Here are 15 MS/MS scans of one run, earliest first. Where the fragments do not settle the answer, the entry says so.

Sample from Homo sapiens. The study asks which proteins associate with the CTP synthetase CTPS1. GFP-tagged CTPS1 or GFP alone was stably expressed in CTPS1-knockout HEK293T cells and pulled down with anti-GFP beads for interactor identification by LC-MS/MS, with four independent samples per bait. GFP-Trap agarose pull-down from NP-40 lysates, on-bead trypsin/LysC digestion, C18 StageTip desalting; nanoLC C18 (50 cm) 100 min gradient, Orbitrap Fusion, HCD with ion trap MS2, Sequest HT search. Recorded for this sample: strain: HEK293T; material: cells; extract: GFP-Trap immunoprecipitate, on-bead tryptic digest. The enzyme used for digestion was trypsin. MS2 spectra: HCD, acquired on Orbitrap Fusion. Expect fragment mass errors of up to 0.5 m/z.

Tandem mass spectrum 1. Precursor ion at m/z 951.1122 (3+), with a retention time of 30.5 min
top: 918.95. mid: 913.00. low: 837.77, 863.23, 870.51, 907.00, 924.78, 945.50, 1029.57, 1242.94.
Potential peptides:
1. LRGAVAAEGAS(ph)DTEREEPTESQGLAAR (prob. 0.35)
2. LRGAVAAEGASDT(ph)EREEPTESQGLAAR (prob. 0.05)
Ions assigned (top candidate): 837.77: y15 2+; 918.95: prec-H3PO4 3+

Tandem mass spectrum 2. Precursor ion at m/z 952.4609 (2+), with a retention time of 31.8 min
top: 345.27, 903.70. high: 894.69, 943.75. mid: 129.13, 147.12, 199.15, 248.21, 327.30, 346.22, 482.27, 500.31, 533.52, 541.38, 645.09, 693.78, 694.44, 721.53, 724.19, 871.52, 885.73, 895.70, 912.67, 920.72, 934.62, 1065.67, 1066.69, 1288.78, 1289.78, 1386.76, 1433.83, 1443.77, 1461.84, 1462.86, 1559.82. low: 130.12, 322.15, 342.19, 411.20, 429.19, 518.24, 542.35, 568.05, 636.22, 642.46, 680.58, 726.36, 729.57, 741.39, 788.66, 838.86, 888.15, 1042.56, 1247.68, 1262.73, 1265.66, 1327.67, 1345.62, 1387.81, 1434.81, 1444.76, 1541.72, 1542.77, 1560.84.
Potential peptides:
1. ETESAPGS(ph)PRAVTPVPTK (prob. 0.98)
Ions assigned: 147.12: y1 +K; 248.21: y2 +T; 345.27: y3 +P; 541.38: y5 +PV; 642.46: y6 +T; 1065.67: y10; 1386.76: y13 +PGS(ph); 693.78: y13 2+; 729.57: y14 2+ +A; 888.15: y17 2+ +TES; 518.24: b5; 1262.73: b12; 1559.82: b15 +TPV; 129.13: y1-H2O; 327.30: y3-H2O; 568.05: y11-H3PO4 2+; 1288.78: y13-H3PO4; 645.09: y13-H3PO4 2+; 680.58: y14-H3PO4 2+; 788.66: y16-H3PO4 2+; 342.19: b3-H2O; 429.19: b4-H2O; 500.31: b5-H2O; 1265.66: b13-H3PO4; 1345.62: b13-H2O; 1443.77: b14-NH3; 1461.84: b15-H3PO4; 1541.72: b15-H2O; 903.70: prec-H3PO4 2+; 943.75: prec-H2O 2+; 542.35: y5 iso1; 1066.69: y10 iso1; 1387.81: y13 iso1; 1444.76: b14-NH3 iso1; 1462.86: b15-H3PO4 iso1; 1560.84: b15 iso1

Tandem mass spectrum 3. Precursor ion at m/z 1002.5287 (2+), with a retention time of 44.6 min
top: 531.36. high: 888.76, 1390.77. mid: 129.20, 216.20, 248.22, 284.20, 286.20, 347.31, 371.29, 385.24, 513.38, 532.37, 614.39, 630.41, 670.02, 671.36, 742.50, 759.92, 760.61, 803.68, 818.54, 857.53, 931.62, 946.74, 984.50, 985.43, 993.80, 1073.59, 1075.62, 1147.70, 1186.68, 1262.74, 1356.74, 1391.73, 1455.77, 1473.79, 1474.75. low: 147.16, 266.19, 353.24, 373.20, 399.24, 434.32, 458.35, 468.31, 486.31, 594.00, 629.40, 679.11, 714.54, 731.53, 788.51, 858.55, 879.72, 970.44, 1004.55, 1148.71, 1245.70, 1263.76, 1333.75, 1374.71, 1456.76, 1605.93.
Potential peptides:
1. LN(deam)GISKGADSELSTVPSVTK (prob. 0.95)
Ions assigned: 147.16: y1 +K; 248.22: y2 +T; 347.31: y3 +V; 434.32: y4 +S; 531.36: y5 +P; 630.41: y6 +V; 731.53: y7 +T; 818.54: y8 +S; 931.62: y9 +L; 1147.70: y11 +SE; 1262.74: y12 +D; 1333.75: y13 +A; 1390.77: y14 +G; 759.92: y15 2+ +K; 1605.93: y16 +S; 803.68: y16 2+; 888.76: y18 2+ +GI; 286.20: b3 +LN(deam)G; 399.24: b4 +I; 486.31: b5 +S; 614.39: b6 +K; 671.36: b7 +G; 742.50: b8 +A; 857.53: b9 +D; 1073.59: b11 +SE; 1186.68: b12 +L; 1374.71: b14 +ST; 1473.79: b15 +V; 129.20: y1-H2O; 513.38: y5-H2O; 468.31: b5-H2O; 1356.74: b14-H2O; 1455.77: b15-H2O; 371.29: a4; 458.35: a5; 993.80: prec-H2O 2+; 532.37: y5 iso1; 858.55: b9 iso1; 1148.71: y11 iso1; 1263.76: y12 iso1; 1391.73: y14 iso1; 1474.75: b15 iso1

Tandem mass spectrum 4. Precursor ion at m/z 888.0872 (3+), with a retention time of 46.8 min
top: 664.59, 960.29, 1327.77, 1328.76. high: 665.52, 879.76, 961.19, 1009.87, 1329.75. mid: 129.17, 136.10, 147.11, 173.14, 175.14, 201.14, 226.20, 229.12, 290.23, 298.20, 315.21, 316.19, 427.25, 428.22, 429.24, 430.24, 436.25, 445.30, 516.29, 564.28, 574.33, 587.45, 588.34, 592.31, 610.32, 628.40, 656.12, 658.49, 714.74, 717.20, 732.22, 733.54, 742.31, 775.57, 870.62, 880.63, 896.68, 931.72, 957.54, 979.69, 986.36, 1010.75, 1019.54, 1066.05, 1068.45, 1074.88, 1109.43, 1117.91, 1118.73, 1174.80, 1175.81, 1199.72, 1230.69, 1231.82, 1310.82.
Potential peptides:
1. AENNSEVGASGYGVPGPTW(ox)DRGANLK (prob. 0.70)
Ions assigned: 147.11: y1 +K; 445.30: y4 +ANL; 658.49: y6 +RG; 587.45: y10 2+; 1230.69: y11 +G; 1327.77: y12 +P; 664.59: y12 2+; 742.31: y14 2+ +GV; 931.72: y18 2+; 960.29: y19 2+ +G; 1009.87: y20 2+ +V; 1117.91: y22 2+ +SE; 1174.80: y23 2+ +N; 1231.82: y24 2+ +N; 201.14: b2 +AE; 315.21: b3 +N; 429.24: b4 +N; 516.29: b5 +S; 717.20: b15 2+; 129.17: y1-H2O; 427.25: y4-H2O; 957.54: y8-H2O; 298.20: b3-NH3; 173.14: a2; 1109.43: b22 2+ or y22-NH3 2+; 136.10: immonium Y; 1328.76: y12 iso1

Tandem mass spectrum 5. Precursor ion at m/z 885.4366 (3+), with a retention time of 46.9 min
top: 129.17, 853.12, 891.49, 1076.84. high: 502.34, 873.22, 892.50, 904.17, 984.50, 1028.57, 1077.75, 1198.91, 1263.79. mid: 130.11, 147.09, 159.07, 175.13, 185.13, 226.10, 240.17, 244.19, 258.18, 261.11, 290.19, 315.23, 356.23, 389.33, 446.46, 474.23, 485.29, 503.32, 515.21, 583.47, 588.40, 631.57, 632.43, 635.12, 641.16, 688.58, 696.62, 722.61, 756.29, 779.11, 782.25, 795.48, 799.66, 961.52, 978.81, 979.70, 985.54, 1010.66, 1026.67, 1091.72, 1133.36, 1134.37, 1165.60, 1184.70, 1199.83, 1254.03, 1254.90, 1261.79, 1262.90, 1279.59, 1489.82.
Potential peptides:
1. KEMITMLHYDLLHHPYEPSGNK via the M+1 peak (prob. 0.98)
Ions assigned: 147.09: y1 +K; 261.11: y2 +N; 891.49: y8; 446.46: y8 2+; 1028.57: y9 +H; 1165.60: y10 +H; 583.47: y10 2+; 696.62: y12 2+ +LL; 904.17: y15 2+ +HYD; 1133.36: y19 2+; 1198.91: y20 2+ +M; 799.66: y20 3+; 258.18: b2 +KE; 389.33: b3 +M; 984.50: b8; 688.58: b11 2+ +YDL; 588.40: b14 3+ +LHH; 129.17: y1-H2O; 244.19: y2-NH3; 1489.82: y13-NH3; 240.17: b2-H2O; 873.22: b14-H2O 2+; 485.29: b4-NH3 or y5-NH3; 502.34: y5 or b4; 1076.84: b17 2+ or y18 2+; 1254.03: b21 2+ or y21-H2O 2+; 892.50: y8 iso1; 985.54: b8 iso1

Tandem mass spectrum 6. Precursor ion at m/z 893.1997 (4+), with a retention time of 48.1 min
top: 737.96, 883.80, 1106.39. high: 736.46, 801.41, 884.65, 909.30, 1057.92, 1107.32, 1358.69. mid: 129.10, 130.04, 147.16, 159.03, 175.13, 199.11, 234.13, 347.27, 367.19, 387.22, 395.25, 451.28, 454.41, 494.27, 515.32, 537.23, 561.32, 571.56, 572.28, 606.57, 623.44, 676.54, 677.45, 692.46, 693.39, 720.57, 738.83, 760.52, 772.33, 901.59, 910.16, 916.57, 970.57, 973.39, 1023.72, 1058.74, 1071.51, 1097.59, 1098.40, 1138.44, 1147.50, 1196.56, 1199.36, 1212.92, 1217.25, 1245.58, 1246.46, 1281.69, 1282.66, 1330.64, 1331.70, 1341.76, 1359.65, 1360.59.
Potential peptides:
1. VSRGDQESPDACLPPTVPEAPAPPQKPLNSQSQK via the M+1 peak (prob. 0.90)
Ions assigned: 147.16: y1 +K; 901.59: y8; 451.28: y8 2+; 676.54: y12 2+; 760.52: y14 2+ +PA; 909.30: y17 2+ +PEA; 606.57: y17 3+; 1057.92: y20 2+ +PTV; 1106.39: y21 2+ +P; 737.96: y21 3+; 515.32: b5; 772.33: b7 +QE; 1071.51: b10 +SPD; 1245.58: b12 +AC; 623.44: b12 2+; 1358.69: b13 +L; 129.10: y1-H2O; 1341.76: b13-NH3; 1330.64: a13; 1246.46: b12 iso1; 1359.65: b13 iso1

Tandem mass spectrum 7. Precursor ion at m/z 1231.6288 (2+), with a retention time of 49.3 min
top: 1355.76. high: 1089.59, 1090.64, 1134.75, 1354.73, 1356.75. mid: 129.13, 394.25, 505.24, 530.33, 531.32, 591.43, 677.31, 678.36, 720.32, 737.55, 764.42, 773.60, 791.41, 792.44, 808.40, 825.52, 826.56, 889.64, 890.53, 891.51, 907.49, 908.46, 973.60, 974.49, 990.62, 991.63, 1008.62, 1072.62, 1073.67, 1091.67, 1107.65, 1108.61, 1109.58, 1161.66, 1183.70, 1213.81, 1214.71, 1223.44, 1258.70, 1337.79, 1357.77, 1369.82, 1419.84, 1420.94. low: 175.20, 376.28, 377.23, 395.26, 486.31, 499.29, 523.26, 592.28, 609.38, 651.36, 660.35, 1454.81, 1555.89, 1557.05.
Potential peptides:
1. QQHQSQAVTVPPPGLESFPSQAK via the M+1 peak (prob. 0.90)
2. QQHQSQAVTVPPPGLESFPSQ(deam)AK (prob. 0.10)
Ions assigned (top candidate): 530.33: y5; 677.31: y6 +F; 764.42: y7 +S; 1354.73: y13; 394.25: b3 +QQH; 609.38: b5 +QS; 737.55: b6 +Q; 808.40: b7 +A; 907.49: b8 +V; 1008.62: b9 +T; 1107.65: b10 +V; 651.36: b12 2+ +PP; 129.13: y1-H2O; 660.35: y6-NH3; 1337.79: y13-NH3; 376.28: b3-H2O; 377.23: b3-NH3; 505.24: b4-NH3; 591.43: b5-H2O; 720.32: b6-NH3; 791.41: b7-NH3; 889.64: b8-H2O; 890.53: b8-NH3; 990.62: b9-H2O; 991.63: b9-NH3; 1089.59: b10-H2O; 1090.64: b10-NH3; 531.32: y5 iso1; 891.51: b8-NH3 iso1; 1091.67: b10-NH3 iso1

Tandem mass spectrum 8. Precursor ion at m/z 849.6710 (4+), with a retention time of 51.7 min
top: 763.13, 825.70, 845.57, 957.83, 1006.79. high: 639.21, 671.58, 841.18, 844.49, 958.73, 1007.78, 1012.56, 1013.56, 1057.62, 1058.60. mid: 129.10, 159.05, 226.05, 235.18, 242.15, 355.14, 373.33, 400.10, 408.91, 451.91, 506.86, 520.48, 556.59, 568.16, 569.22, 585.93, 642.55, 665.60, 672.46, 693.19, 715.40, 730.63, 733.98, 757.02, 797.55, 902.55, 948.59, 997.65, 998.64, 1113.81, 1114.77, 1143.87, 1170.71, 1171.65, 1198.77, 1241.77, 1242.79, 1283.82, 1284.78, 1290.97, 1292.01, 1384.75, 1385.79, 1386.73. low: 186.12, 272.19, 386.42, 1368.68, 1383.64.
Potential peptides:
1. RDQPAFTPSGILTPHALGSRNS(ph)PGSQVASNPR (prob. 0.65)
2. RDQPAFTPSGILTPHALGS(ph)RNSPGSQVASNPR (prob. 0.20)
3. RDQPAFTPSGILTPHALGSRNSPGSQVAS(ph)NPR (prob. 0.10)
Ions assigned (top candidate): 1012.56: y10; 506.86: y10 2+; 797.55: y15 2+; 639.21: y18 3+ +HAL; 1006.79: y19 2+ +P; 671.58: y19 3+; 1113.81: y21 2+ +LT; 1198.77: y23 2+ +GI; 1290.97: y25 2+ +PS; 400.10: b3 +RDQ; 715.40: b6 +PAF; 408.91: b7 2+ +T; 585.93: b11 2+; 1283.82: b12 +L; 642.55: b12 2+; 1384.75: b13 +T; 693.19: b13 2+; 997.65: y19-H2O 2+; 1241.77: y25-H3PO4 2+; 1143.87: b22-H3PO4 2+; 763.13: b22-H3PO4 3+; 129.10: a1; 957.83: y18 2+ or y19-H3PO4 2+; 1013.56: y10 iso1; 1284.78: b12 iso1; 1385.79: b13 iso1

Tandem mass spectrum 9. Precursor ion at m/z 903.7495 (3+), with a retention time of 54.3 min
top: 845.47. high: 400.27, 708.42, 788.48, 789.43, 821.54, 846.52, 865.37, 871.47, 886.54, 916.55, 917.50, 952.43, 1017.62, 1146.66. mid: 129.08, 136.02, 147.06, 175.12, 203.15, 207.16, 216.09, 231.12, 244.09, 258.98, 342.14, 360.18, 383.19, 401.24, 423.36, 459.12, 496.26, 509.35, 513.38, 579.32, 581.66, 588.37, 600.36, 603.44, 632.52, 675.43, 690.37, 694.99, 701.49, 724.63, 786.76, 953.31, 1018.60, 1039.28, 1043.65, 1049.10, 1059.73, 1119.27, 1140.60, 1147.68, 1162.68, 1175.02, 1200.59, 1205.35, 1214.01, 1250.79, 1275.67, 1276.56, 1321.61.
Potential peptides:
1. SFSKEELMSS(ph)DLEETAGSTSIPKR (prob. 0.80)
2. SFSKEELMS(ph)SDLEETAGSTSIPKR (prob. 0.15)
Ions assigned (top candidate): 175.12: y1 +R; 400.27: y3 +PK; 513.38: y4 +I; 600.36: y5 +S; 701.49: y6 +T; 788.48: y7 +S; 845.47: y8 +G; 423.36: y8 2+; 916.55: y9 +A; 1017.62: y10 +T; 509.35: y10 2+; 1146.66: y11 +E; 1275.67: y12 +E; 694.99: y13 2+ +L; 579.32: b5; 708.42: b6 +E; 821.54: b7 +L; 952.43: b8 +M; 1321.61: b11 +SS(ph)D; 690.37: b6-H2O; 207.16: a2; 871.47: prec-H3PO4 3+; 401.24: y3 iso1; 846.52: y8 iso1; 917.50: y9 iso1; 953.31: b8 iso1; 1018.60: y10 iso1; 1147.68: y11 iso1; 1276.56: y12 iso1

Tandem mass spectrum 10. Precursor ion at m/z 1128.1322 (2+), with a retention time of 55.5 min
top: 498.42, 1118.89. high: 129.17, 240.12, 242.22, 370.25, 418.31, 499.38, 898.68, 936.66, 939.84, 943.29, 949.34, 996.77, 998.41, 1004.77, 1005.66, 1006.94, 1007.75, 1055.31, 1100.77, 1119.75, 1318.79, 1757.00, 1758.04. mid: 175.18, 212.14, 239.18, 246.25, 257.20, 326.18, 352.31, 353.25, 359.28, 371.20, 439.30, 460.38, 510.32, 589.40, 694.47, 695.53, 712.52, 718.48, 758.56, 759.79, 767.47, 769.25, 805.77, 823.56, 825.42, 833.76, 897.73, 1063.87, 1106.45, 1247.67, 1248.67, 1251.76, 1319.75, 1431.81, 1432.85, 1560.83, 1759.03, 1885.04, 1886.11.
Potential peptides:
1. KLQKPVEIAEDATLEETLVK via the M+1 peak (prob. 0.99)
Ions assigned: 246.25: y2 +VK; 359.28: y3 +L; 460.38: y4 +T; 589.40: y5 +E; 718.48: y6 +E; 1247.67: y11; 1318.79: y12 +A; 1431.81: y13 +I; 1560.83: y14 +E; 1757.00: y16 +PV; 1885.04: y17 +K; 943.29: y17 2+; 1063.87: y19 2+ +LQ; 242.22: b2 +KL; 370.25: b3 +Q; 498.42: b4 +K; 694.47: b6 +PV; 823.56: b7 +E; 936.66: b8 +I; 1007.75: b9 +A; 1251.76: b11 +ED; 712.52: b13 2+ +AT; 769.25: b14 2+ +L; 833.76: b15 2+ +E; 129.17: y1-H2O; 352.31: b3-H2O; 1118.89: prec-H2O 2+; 371.20: b3 iso1; 499.38: b4 iso1; 1248.67: y11 iso1; 1319.75: y12 iso1; 1432.85: y13 iso1; 1758.04: y16 iso1; 1886.11: y17 iso1

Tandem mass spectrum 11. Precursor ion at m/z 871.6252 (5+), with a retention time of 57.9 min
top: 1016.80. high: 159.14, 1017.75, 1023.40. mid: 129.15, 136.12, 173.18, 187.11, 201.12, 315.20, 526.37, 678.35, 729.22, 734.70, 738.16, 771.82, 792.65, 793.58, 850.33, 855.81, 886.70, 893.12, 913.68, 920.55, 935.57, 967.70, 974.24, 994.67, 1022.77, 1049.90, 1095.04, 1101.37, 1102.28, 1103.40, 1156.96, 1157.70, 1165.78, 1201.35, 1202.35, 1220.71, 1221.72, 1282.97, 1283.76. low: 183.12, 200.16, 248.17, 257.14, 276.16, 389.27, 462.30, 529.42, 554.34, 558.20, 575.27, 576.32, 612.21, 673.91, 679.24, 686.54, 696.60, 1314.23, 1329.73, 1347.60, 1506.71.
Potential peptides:
1. SVQFLIQHGFNFNQQYAQGIPYHKGNDKGDESQSQSVR via the M+2 peak (prob. 0.85)
Ions assigned: 576.32: y5; 920.55: y8 +ESQ; 1220.71: y11 +KGD; 1506.71: y14 +GND; 886.70: y16 2+ +HK; 1016.80: y18 2+ +PY; 1101.37: y20 2+ +GI; 1165.78: y21 2+ +Q; 1201.35: y22 2+ +A; 855.81: y23 3+ +Y; 187.11: b2 +SV; 315.20: b3 +Q; 462.30: b4 +F; 575.27: b5 +L; 1157.70: b10; 257.14: y2-NH3; 935.57: b8-H2O; 159.14: a2; 136.12: immonium Y; 1221.72: y11 iso1

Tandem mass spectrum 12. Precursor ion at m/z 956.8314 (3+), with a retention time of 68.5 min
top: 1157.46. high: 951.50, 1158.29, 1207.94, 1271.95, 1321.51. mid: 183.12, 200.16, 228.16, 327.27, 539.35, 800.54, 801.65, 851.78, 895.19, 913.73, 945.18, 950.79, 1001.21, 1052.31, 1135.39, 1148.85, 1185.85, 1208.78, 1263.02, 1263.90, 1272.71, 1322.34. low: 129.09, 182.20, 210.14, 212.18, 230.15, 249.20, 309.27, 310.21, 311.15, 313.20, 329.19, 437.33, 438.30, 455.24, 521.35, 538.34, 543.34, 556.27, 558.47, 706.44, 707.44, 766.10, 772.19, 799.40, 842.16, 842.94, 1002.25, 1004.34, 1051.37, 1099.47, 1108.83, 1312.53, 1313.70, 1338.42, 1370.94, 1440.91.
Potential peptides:
1. QVVQTPNTVLSTPFRTPSN(deam)GAEGLTPR (prob. 0.85)
Ions assigned: 543.34: y5; 800.54: y8 +GAE; 851.78: y16 2+; 895.19: y17 2+ +S; 951.50: y18 2+ +L; 1001.21: y19 2+ +V; 1108.83: y21 2+ +NT; 1157.46: y22 2+ +P; 1207.94: y23 2+ +T; 1271.95: y24 2+ +Q; 1321.51: y25 2+ +V; 1370.94: y26 2+ +V; 228.16: b2 +QV; 327.27: b3 +V; 455.24: b4 +Q; 556.27: b5 +T; 210.14: b2-H2O; 309.27: b3-H2O; 437.33: b4-H2O; 538.34: b5-H2O; 539.35: b5-NH3; 200.16: a2; 1263.02: y24-H2O 2+ or y24-NH3 2+

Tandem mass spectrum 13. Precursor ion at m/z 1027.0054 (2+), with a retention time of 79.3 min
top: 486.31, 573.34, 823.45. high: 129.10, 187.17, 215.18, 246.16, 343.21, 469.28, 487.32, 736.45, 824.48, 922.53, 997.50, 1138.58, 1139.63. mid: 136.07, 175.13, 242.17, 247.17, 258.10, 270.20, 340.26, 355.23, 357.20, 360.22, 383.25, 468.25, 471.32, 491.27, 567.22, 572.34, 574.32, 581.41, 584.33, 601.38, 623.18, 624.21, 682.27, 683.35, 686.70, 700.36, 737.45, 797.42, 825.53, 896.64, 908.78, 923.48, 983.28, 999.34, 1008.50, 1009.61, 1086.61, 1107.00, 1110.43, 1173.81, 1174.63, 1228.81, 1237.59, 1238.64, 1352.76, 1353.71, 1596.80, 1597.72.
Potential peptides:
1. TLQLDEDVLCVSYSPNQK via the M+1 peak (prob. 0.99)
Ions assigned: 486.31: y4; 573.34: y5 +S; 736.45: y6 +Y; 823.45: y7 +S; 922.53: y8 +V; 1138.58: y10 +LC; 1237.59: y11 +V; 1352.76: y12 +D; 1596.80: y14 +DE; 215.18: b2 +TL; 343.21: b3 +Q; 700.36: b6 +LDE; 129.10: y1-H2O; 258.10: y2-NH3; 468.25: y4-H2O; 469.28: y4-NH3; 1008.50: y9-NH3; 683.35: b6-NH3; 797.42: b7-H2O; 187.17: a2; 136.07: immonium Y; 487.32: y4 iso1; 574.32: y5 iso1; 737.45: y6 iso1; 923.48: y8 iso1; 1139.63: y10 iso1; 1238.64: y11 iso1; 1353.71: y12 iso1; 1597.72: y14 iso1

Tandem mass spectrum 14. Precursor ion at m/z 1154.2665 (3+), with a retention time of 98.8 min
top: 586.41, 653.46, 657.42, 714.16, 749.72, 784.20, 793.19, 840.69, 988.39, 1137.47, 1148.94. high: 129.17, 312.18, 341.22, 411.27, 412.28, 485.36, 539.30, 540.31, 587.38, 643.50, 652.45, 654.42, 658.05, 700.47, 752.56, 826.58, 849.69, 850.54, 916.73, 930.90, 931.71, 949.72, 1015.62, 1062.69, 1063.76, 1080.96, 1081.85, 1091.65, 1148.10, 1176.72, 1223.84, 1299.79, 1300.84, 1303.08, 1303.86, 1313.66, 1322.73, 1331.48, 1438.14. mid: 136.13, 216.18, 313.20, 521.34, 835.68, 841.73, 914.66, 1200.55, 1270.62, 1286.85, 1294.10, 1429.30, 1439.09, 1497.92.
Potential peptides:
1. VRFFTGQLLNHIASLYNWNGITDVNPENVK via the M+1 peak (prob. 0.90)
Ions assigned: 586.41: y5; 700.47: y6 +N; 914.66: y8 +DV; 1015.62: y9 +T; 1299.79: y12 +NGI; 949.72: b8; 1062.69: b9 +L; 1176.72: b10 +N; 1313.66: b11 +H; 657.42: b11 2+; 714.16: b12 2+ +I; 1497.92: b13 +A; 749.72: b13 2+; 793.19: b14 2+ +S; 849.69: b15 2+ +L; 930.90: b16 2+ +Y; 988.39: b17 2+ +N; 1080.96: b18 2+ +W; 1331.48: b23 2+; 1438.14: b25 2+ +VN; 840.69: b15-H2O 2+; 1148.10: prec-H2O 3+; 136.13: immonium Y; 587.38: y5 iso1; 1063.76: b9 iso1; 1300.84: y12 iso1

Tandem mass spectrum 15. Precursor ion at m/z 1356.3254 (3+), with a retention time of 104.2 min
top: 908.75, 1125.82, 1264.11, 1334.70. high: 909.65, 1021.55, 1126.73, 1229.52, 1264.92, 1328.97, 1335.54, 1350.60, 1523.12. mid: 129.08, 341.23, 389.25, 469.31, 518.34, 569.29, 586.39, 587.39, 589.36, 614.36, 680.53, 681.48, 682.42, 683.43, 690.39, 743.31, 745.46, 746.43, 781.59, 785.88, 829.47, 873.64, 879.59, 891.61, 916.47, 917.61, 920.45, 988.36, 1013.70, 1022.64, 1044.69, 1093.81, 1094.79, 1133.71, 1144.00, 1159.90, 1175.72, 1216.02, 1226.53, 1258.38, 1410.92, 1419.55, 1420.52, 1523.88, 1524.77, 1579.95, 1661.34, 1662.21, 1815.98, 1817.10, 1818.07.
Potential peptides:
1. M(ox)EPENKYLPELMAEKDSLDPSFTHAMQLLTAEIEK via the M+2 peak (prob. 0.85)
Ions assigned: 389.25: y3 +IEK; 518.34: y4 +E; 589.36: y5 +A; 690.39: y6 +T; 916.47: y8 +LL; 1044.69: y9 +Q; 1175.72: y10 +M; 1815.98: y16; 1523.12: y27 2+; 745.46: b6; 1021.55: b8 +YL; 1125.82: b19 2+; 1159.90: b30 3+; 1226.53: b32 3+ +AE; 1013.70: y18-H2O 2+; 908.75: y16 2+ or b7; 1264.11: y33 3+ or b33 3+; 746.43: b6 iso1; 1817.10: y16 iso1